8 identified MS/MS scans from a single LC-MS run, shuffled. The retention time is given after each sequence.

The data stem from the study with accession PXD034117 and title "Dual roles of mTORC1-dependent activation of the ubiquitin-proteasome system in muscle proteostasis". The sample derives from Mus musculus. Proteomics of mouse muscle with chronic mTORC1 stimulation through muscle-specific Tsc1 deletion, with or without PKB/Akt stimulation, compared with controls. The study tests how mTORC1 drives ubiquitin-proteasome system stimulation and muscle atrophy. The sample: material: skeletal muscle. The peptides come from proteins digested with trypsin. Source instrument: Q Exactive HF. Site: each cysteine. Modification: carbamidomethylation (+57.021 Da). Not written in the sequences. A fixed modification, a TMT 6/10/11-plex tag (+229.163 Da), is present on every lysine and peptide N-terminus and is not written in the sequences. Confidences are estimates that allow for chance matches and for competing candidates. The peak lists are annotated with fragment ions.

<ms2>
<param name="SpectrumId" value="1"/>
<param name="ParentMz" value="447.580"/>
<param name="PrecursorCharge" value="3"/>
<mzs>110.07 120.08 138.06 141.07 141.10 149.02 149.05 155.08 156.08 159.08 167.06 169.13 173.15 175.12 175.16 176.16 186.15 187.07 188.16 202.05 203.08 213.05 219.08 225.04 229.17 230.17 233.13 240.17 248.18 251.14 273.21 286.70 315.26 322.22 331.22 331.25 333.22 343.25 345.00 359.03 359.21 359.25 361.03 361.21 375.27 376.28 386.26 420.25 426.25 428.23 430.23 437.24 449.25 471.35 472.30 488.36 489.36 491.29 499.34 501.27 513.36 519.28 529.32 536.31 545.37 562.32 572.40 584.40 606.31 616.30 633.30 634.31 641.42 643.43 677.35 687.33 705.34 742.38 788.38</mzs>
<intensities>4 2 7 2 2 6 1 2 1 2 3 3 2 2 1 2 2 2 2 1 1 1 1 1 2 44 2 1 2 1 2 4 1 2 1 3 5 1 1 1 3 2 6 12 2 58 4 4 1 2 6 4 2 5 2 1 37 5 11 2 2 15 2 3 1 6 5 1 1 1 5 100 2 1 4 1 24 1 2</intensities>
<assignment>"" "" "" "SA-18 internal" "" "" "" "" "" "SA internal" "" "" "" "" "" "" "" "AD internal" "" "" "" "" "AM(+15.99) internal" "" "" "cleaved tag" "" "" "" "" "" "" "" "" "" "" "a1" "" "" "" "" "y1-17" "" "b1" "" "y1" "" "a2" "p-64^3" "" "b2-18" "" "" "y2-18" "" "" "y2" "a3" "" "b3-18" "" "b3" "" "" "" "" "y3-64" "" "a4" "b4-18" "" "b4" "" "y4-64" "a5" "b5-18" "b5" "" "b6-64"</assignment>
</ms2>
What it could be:
1) MSADAM(+15.99)LK, 0.90
RT (min): 40.5

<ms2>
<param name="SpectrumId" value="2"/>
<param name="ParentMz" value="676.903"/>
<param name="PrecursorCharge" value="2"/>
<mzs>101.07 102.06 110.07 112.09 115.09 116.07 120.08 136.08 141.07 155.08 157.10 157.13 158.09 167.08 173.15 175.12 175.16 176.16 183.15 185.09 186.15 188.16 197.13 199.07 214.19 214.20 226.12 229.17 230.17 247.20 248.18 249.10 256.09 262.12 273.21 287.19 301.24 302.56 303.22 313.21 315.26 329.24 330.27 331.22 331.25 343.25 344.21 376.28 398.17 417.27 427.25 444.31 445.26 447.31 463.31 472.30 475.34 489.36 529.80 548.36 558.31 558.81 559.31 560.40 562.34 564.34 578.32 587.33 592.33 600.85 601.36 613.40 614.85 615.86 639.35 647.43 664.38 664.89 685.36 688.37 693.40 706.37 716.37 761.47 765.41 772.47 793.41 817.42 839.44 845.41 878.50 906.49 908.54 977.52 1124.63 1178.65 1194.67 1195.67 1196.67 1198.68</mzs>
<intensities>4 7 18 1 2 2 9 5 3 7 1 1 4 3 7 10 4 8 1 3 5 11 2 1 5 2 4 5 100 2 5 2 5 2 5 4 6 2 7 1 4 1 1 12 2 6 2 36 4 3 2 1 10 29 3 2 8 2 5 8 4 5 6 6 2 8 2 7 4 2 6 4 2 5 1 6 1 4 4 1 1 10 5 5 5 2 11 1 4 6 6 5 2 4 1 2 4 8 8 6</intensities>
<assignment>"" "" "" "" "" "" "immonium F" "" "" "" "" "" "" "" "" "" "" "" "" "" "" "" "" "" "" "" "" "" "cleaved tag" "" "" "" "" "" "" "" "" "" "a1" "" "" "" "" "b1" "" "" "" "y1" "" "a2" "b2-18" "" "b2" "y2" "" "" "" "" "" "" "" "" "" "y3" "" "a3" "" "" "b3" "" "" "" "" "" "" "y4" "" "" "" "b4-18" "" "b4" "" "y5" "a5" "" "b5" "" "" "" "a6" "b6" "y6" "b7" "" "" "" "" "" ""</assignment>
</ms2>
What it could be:
1) TNFNSLAK, 0.99
RT (min): 41.7

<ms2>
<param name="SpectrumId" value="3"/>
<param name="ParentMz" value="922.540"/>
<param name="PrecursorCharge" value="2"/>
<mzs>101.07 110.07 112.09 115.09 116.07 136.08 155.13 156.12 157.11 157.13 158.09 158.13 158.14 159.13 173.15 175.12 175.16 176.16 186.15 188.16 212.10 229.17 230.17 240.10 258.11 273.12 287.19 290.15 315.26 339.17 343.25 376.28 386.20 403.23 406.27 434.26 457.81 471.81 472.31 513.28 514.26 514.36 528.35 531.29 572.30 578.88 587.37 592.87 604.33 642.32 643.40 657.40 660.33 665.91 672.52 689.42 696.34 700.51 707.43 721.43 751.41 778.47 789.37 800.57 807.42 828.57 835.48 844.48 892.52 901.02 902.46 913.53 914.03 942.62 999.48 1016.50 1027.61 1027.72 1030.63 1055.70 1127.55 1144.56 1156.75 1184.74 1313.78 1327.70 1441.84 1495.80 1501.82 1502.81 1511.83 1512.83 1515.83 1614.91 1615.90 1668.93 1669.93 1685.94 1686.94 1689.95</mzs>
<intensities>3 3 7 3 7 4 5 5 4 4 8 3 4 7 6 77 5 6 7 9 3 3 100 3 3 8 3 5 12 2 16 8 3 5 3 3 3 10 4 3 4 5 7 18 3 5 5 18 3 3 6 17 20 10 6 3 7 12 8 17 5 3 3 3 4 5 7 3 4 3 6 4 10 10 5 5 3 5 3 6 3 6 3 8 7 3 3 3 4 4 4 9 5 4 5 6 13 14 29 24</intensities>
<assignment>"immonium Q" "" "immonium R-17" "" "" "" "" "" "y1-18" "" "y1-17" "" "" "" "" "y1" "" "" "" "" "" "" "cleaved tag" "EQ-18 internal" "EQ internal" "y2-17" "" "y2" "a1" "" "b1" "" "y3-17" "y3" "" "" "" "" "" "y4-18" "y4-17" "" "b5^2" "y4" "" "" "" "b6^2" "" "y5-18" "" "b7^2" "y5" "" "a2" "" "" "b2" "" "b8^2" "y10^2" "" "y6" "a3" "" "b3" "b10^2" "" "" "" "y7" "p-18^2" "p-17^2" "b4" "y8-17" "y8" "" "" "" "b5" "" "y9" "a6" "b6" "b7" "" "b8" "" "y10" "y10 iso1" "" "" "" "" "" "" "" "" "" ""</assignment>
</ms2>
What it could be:
1) LKQNLEEQLDR, 0.99
RT (min): 52.6

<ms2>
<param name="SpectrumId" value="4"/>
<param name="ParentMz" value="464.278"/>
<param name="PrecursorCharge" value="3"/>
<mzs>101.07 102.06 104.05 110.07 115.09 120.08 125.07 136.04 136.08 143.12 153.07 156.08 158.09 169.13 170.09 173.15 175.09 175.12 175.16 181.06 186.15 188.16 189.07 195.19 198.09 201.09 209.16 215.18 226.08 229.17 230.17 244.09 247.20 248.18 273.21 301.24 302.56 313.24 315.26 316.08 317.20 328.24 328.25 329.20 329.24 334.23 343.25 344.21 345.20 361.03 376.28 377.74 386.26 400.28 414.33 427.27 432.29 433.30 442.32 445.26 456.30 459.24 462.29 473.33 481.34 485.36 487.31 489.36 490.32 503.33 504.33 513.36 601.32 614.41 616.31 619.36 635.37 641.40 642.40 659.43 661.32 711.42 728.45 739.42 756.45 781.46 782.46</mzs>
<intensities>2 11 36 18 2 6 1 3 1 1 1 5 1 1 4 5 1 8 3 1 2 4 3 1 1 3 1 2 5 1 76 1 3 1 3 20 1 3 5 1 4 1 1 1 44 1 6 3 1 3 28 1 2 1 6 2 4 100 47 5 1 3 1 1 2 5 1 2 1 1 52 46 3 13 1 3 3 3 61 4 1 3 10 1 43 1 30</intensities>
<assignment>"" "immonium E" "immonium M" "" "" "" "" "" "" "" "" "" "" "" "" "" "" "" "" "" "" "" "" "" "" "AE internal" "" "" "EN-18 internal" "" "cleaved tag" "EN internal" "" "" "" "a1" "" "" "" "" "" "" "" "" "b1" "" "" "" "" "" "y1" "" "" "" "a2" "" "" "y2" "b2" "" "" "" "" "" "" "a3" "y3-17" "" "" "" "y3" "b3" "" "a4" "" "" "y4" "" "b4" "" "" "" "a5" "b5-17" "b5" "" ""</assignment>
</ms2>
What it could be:
1) VIAENMAGK, 0.99
RT (min): 45.7

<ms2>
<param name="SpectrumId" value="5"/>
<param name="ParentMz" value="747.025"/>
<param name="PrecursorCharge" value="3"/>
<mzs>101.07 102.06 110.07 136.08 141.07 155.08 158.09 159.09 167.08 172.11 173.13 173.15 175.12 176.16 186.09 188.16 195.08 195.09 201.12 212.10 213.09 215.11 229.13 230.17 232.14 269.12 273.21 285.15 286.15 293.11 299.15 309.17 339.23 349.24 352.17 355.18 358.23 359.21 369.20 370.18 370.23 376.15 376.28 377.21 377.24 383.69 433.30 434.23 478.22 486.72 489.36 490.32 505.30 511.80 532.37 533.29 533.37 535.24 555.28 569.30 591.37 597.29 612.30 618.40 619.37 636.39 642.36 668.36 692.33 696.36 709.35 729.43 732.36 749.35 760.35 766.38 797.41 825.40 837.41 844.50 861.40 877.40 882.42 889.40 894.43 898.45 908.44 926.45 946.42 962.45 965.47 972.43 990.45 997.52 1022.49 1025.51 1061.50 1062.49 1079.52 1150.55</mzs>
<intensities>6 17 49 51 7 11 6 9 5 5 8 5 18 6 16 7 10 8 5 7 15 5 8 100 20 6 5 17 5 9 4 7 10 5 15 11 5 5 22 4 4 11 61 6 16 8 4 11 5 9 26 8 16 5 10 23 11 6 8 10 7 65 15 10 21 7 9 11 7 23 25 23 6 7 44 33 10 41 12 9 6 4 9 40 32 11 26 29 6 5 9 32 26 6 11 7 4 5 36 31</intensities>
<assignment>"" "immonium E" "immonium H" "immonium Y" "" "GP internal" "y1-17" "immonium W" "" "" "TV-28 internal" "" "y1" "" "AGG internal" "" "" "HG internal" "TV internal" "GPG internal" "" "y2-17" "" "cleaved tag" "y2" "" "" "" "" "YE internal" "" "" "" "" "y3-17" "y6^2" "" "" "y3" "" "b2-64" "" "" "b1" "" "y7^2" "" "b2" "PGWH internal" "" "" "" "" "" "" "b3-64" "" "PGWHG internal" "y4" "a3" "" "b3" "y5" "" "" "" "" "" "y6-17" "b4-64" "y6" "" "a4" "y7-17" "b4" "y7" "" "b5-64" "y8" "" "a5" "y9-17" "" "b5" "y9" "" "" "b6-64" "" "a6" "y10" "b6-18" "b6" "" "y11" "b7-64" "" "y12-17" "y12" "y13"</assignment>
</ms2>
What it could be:
1) M(+15.99)GYYETVAGGAGAGPGWHGR, 0.99
RT (min): 40.5

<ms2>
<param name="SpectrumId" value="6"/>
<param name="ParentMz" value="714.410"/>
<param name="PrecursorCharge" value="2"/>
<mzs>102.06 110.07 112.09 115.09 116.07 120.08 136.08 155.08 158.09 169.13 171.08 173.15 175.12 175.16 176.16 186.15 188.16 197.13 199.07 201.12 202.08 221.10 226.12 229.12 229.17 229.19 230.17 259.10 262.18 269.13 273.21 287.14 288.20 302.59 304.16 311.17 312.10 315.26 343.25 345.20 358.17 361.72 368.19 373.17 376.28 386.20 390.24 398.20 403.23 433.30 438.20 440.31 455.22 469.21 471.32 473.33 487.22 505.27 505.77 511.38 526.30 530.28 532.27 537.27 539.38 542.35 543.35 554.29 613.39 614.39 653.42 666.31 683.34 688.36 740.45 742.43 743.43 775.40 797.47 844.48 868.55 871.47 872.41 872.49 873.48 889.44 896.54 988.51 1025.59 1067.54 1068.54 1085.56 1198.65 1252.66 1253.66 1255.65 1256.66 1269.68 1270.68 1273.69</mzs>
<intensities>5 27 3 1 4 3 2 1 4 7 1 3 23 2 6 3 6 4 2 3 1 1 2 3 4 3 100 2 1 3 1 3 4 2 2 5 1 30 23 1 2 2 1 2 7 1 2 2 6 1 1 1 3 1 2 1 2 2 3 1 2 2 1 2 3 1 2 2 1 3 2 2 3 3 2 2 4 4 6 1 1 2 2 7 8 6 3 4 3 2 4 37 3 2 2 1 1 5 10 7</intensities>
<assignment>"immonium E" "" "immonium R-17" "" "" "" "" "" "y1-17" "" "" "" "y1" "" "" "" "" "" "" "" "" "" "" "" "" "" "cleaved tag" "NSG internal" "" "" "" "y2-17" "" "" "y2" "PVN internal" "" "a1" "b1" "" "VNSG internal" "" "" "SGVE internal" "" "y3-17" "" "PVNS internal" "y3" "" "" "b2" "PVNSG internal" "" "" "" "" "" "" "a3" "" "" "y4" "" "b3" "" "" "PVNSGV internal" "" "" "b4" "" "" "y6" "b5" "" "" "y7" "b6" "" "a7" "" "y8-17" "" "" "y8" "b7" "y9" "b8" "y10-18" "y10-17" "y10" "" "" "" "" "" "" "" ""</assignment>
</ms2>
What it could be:
1) LPVNSGVEVER, 0.99
RT (min): 46.6

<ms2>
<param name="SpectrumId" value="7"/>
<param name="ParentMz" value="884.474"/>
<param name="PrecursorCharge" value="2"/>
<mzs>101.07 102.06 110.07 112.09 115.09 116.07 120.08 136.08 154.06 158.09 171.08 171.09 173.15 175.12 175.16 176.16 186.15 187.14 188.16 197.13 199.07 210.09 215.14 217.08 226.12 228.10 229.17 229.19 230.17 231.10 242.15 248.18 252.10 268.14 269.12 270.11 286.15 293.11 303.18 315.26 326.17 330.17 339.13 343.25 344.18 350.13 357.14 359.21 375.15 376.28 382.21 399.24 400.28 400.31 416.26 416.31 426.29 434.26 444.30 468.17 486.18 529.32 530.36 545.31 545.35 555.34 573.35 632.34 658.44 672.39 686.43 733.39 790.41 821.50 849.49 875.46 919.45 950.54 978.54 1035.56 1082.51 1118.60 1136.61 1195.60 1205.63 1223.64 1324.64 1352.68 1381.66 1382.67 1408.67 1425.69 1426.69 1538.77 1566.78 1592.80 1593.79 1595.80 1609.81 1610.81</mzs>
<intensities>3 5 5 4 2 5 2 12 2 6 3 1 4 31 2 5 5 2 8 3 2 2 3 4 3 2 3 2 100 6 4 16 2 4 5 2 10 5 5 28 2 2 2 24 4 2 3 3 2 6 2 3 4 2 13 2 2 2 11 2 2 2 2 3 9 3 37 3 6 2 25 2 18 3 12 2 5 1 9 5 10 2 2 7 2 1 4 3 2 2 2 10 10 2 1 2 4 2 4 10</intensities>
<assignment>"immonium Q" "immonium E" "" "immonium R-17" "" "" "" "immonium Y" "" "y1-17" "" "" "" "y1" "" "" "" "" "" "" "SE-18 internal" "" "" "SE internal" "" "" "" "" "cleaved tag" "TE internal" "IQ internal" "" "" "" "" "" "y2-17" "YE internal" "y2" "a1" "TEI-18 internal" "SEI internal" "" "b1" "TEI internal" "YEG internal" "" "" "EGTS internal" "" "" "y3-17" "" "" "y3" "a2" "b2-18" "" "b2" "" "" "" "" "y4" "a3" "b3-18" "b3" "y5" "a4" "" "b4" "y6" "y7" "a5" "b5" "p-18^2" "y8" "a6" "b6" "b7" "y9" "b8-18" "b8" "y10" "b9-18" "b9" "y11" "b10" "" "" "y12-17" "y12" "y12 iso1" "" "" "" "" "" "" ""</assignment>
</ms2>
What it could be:
1) ITEIYEGTSEIQR, 0.99
RT (min): 56.2

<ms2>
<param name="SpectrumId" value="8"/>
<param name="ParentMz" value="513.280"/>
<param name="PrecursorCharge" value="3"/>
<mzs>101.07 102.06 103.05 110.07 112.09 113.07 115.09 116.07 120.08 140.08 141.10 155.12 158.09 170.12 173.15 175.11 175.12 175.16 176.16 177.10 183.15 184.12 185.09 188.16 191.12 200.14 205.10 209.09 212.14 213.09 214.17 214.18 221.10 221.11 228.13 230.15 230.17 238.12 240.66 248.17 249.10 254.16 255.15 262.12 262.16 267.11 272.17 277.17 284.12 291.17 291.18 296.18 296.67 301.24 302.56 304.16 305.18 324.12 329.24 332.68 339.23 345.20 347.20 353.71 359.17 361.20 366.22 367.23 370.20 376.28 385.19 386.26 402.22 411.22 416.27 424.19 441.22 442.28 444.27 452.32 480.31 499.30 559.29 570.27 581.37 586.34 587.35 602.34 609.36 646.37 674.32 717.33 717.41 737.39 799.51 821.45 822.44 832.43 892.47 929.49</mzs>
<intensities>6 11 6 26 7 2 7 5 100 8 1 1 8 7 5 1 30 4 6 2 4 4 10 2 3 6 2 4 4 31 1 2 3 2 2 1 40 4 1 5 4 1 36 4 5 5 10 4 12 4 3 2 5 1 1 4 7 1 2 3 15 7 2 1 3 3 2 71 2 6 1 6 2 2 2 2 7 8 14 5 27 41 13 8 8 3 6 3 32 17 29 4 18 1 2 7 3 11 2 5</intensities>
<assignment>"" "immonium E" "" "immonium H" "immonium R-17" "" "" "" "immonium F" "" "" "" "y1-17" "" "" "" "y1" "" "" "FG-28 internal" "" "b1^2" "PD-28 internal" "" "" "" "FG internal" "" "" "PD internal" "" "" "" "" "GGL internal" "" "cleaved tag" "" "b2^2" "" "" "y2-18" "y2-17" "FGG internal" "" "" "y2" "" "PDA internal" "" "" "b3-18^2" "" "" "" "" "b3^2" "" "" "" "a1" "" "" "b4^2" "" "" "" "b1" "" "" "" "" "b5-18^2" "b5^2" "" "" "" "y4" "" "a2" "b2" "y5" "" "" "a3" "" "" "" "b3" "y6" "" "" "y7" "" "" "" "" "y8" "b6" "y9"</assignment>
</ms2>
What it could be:
1) HLEPDAFGGLPR, 0.90
RT (min): 50.2